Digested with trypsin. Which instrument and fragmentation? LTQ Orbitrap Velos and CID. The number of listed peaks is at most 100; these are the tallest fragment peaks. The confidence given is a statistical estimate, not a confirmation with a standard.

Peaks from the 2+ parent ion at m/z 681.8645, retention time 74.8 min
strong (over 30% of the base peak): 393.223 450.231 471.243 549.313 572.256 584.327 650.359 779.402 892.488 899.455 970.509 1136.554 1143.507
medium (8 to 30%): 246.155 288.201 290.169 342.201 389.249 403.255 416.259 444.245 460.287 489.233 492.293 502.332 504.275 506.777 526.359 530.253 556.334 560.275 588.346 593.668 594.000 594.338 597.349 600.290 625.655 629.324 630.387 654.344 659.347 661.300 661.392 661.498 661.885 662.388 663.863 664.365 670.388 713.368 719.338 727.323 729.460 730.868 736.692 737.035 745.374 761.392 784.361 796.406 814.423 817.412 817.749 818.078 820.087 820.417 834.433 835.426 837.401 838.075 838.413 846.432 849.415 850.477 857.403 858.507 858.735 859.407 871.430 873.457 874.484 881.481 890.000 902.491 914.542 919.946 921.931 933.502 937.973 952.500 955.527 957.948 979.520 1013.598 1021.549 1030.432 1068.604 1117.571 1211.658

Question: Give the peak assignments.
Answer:
246.155 → y2
393.223 → y3
492.293 → y4
549.313 → y5
650.359 → y6
779.402 → y7
892.488 → y8
1136.554 → y10
342.201 → b3
471.243 → b4
584.327 → b5
713.368 → b6
814.423 → b7
871.430 → b8
970.509 → b9
1117.571 → b10
761.392 → y7-H2O
874.484 → y8-H2O
796.406 → b7-H2O
952.500 → b9-H2O
556.334 → a5

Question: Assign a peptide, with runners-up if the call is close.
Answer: ILDEIQ[Deamidated]TGVFAR
Estimated probability: 99%